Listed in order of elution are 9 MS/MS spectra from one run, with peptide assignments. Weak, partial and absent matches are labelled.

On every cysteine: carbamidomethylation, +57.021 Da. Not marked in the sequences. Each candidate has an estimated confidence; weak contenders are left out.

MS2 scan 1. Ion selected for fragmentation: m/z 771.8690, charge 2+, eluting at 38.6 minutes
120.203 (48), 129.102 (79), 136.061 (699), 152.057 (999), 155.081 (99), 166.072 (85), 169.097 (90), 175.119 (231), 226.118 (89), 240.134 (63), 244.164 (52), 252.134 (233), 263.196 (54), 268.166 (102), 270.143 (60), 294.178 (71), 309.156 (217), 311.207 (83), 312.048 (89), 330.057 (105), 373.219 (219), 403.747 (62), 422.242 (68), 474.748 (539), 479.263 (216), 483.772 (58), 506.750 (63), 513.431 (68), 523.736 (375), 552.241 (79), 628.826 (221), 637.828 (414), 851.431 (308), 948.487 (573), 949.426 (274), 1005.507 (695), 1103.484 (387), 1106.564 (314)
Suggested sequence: LGPATGPPGPSAS(+79.97)PTR
Confidence: 80%
Could also be: LGPATGPPGPS(+79.97)ASPTR (confidence 20%)
Positional isomers that this scan does not fully resolve.
Peak annotations (first sequence):
155.081,int. GP
169.097,int. PA
175.119,y1
226.118,int. GPA
252.134,int. GPP
268.166,b3
270.143,int. PAT
309.156,int. GPPG
373.219,y3
422.242,b5-H2O
474.748,y10-H3PO4(2+)
479.263,b6-H2O
523.736,y10(2+)
552.241,y11(2+)
637.828,y14-H3PO4(2+)
851.431,y9-H3PO4
948.487,y10-H3PO4
1005.507,y11-H3PO4
1103.484,y11
1106.564,y12-H3PO4

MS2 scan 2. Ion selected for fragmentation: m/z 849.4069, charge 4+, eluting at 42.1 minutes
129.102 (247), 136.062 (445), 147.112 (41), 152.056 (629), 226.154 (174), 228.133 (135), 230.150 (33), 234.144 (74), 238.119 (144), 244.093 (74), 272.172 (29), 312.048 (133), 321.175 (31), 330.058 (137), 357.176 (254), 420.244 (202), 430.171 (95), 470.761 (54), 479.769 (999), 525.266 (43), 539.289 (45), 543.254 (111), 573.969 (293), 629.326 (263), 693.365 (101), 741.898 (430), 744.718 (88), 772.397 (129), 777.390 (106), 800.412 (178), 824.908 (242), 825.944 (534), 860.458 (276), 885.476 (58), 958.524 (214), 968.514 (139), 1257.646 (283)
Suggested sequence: INEWLTKT(+79.97)PDGNKS(+79.97)PAPKPSDLRPGDVSSK
Confidence: 80%
Could also be: INEWLT(+79.97)KTPDGNKS(+79.97)PAPKPSDLRPGDVSSK (confidence 20%)
Positional isomers that this scan does not fully resolve.
Peak annotations (first sequence):
129.102,y1-H2O
147.112,y1
226.154,int. PK
228.133,b2
230.150,int. TK
234.144,y2
244.093,int. NE
321.175,y3
357.176,b3
420.244,y4
430.171,int. NEW
470.761,y9-H2O(2+)
479.769,y9(2+)
525.266,int. PKPSD
543.254,b4
629.326,y12(2+)
693.365,y13(2+)
741.898,y14(2+)
824.908,precursor-H3PO4(4+)
825.944,y16(2+)
860.458,y17-H3PO4(2+)
885.476,b7
958.524,y9
968.514,b8-H3PO4
1257.646,y12

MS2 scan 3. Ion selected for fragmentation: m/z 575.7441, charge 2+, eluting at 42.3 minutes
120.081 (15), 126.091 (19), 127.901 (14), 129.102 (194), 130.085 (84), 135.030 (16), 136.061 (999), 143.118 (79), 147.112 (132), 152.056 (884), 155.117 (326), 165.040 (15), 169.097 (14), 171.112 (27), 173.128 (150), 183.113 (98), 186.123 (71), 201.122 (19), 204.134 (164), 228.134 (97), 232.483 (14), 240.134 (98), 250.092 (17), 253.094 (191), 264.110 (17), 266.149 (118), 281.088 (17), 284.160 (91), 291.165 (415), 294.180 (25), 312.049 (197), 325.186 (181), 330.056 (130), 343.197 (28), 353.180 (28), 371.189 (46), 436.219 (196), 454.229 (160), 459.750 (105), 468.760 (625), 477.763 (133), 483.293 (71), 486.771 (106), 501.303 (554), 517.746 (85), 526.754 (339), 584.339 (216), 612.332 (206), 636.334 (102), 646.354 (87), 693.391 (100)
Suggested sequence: S(+79.97)ITST(+79.97)PLSGK
Confidence: 75%
Could also be: SIT(+79.97)ST(+79.97)PLSGK (confidence 15%)
Positional isomers that this scan does not fully resolve.
Peak annotations (first sequence):
129.102,y1-H2O
130.085,y1-NH3
147.112,y1
183.113,b2-H3PO4
186.123,y2-H2O
204.134,y2
253.094,a2
281.088,b2
284.160,b3-H3PO4
291.165,y3
371.189,b4-H3PO4
483.293,y5-H2O
501.303,y5
526.754,precursor-H3PO4(2+)
584.339,y6-H3PO4

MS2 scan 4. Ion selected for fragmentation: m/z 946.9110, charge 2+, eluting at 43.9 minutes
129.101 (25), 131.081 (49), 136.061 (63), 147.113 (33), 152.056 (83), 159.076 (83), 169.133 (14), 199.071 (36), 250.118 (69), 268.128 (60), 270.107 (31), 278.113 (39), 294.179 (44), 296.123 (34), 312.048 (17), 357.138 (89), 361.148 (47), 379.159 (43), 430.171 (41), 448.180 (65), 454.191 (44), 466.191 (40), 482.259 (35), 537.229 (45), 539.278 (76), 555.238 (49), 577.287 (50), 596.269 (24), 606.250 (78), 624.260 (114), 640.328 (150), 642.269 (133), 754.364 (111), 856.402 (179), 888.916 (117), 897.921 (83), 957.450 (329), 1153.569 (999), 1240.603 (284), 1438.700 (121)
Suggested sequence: SAES(+79.97)PTSPVTSETGSTFK
Confidence: 99%
Modified residues: phosphorylation on S4 | Theoretical neutral mass: 1891.8088 Da | Mass error: -0.7 ppm | Explained intensity: 74% | Backbone bonds with an ion: 11 of 17 | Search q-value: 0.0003
Peak annotations:
129.101,y1-H2O
131.081,a2
147.113,y1
159.076,b2
270.107,b3-H2O
294.179,y2
357.138,b4-H3PO4
454.191,b5-H3PO4
482.259,y4
539.278,y5
555.238,b6-H3PO4
577.287,y11(2+)
640.328,y6
642.269,b7-H3PO4
754.364,y15-H3PO4(2+)
856.402,y8
897.921,precursor-H3PO4(2+)
957.450,y9
1153.569,y11
1240.603,y12
1438.700,y14

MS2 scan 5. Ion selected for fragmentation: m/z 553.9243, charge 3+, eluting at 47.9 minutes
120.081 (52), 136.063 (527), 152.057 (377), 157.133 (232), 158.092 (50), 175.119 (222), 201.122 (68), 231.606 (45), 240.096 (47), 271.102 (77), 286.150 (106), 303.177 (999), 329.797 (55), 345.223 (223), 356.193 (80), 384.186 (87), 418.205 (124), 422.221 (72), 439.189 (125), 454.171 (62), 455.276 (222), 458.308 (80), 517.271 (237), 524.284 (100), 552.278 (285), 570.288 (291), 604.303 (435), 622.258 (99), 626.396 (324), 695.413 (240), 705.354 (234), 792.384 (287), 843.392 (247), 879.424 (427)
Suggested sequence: SGS(+79.97)GISVISSTSVDQR
Confidence: 40%
Could also be: S(+79.97)GSGISVISSTSVDQR (confidence 35%); SGSGIS(+79.97)VISSTSVDQR (confidence 25%)
Positional isomers that this scan does not fully resolve.
Peak annotations (first sequence):
158.092,y1-NH3
175.119,y1
201.122,int. IS
271.102,b4-H3PO4
286.150,y2-NH3
303.177,y2
384.186,b5-H3PO4
418.205,y3
517.271,y4
570.288,b7-H3PO4
604.303,y5
705.354,y6
792.384,y7
879.424,y8

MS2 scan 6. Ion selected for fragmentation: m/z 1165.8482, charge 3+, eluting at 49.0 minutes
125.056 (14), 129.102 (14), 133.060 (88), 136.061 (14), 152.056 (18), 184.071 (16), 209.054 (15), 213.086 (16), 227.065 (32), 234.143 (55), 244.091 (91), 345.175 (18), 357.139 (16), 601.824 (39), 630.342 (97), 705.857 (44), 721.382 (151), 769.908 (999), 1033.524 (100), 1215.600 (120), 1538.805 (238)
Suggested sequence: DQPDGSSLS(+79.97)PAQS(+79.97)PSQSQPPAASSLREPGLESK
Confidence: 25%
Could also be: DQPDGS(+79.97)SLSPAQS(+79.97)PSQSQPPAASSLREPGLESK (confidence 5%); DQPDGSS(+79.97)LSPAQS(+79.97)PSQSQPPAASSLREPGLESK (confidence 5%); DQPDGS(+79.97)SLS(+79.97)PAQSPSQSQPPAASSLREPGLESK (confidence 5%)
Positional isomers that this scan does not fully resolve.
Peak annotations (first sequence):
129.102,y1-H2O
213.086,int. PD
227.065,b2-NH3
234.143,y2
244.091,b2
345.175,y3-H2O
357.139,int. PDGS
601.824,y11(2+)
630.342,y6
721.382,y14(2+)
769.908,y15(2+)
1033.524,y20(2+)
1538.805,y15

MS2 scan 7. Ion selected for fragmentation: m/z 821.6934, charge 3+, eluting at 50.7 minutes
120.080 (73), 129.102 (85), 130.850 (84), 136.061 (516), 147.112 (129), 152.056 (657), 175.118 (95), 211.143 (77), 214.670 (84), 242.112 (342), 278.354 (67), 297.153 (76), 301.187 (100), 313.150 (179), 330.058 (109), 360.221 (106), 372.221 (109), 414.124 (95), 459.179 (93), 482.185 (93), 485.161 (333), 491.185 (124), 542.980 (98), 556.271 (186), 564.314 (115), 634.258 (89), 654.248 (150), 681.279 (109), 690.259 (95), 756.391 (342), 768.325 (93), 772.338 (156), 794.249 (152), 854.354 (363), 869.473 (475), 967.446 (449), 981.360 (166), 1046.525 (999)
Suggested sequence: KECSEAM(+15.99)EVETSVISIDS(+79.97)PQK
Confidence: 90%
Modified residues: oxidation on M7 and phosphorylation on S18 | Theoretical neutral mass: 2462.0594 Da | Mass error: -0.4 ppm | Explained intensity: 35% | Backbone bonds with an ion: 6 of 20 | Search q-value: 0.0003
Peak annotations:
129.102,y1-H2O
147.112,y1
372.221,y3
482.185,b8-H2O(2+)
491.185,b8(2+)
556.271,y5-H3PO4
654.248,y5
756.391,y7-H3PO4
854.354,y7
869.473,y8-H3PO4
967.446,y8
981.360,b8

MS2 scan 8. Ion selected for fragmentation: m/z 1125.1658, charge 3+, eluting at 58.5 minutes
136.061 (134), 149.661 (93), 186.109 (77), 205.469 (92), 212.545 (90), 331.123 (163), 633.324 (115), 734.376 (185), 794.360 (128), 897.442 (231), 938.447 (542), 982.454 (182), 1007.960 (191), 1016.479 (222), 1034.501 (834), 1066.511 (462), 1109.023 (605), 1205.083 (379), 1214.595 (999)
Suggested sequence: TATNDEESPLSVSS(+79.97)PEGTGTWLHYTSGVGTGR
Confidence: 45%
Could also be: TATNDEESPLSVS(+79.97)SPEGTGTWLHYTSGVGTGR (confidence 10%)
Positional isomers that this scan does not fully resolve.
Peak annotations (first sequence):
331.123,int. TND
633.324,y7
734.376,y8
897.442,y9
938.447,y18(2+)
1016.479,y10-H2O
1034.501,y10
1214.595,y24-H3PO4(2+)

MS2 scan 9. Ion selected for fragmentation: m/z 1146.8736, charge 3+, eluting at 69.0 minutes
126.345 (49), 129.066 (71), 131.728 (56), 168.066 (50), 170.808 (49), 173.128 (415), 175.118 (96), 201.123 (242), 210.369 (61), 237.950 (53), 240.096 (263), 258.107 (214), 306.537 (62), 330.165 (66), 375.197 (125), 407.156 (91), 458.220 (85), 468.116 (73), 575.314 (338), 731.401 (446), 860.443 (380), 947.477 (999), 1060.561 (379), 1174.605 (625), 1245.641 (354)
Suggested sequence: SLEQYDQVLDGAHGAS(+79.97)LTDLANLSEGVSLAER
Confidence: 50%
Could also be: SLEQYDQVLDGAHGASLT(+79.97)DLANLSEGVSLAER (confidence 35%); SLEQY(+79.97)DQVLDGAHGASLTDLANLSEGVSLAER (confidence 5%)
Positional isomers that this scan does not fully resolve.
Peak annotations (first sequence):
129.066,int. GA
173.128,a2
175.118,y1
201.123,b2
240.096,int. EQ-H2O
258.107,int. EQ
330.165,b3
375.197,y3
407.156,int. QYD
458.220,b4
575.314,y5
731.401,y7
860.443,y8
947.477,y9
1060.561,y10
1174.605,y11
1245.641,y12

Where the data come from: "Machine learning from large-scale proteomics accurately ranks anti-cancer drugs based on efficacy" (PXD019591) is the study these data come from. Source organism: Homo sapiens. Experimental condition: material: cancer cell line. The digesting enzyme was trypsin. Which instrument? Q Exactive Plus.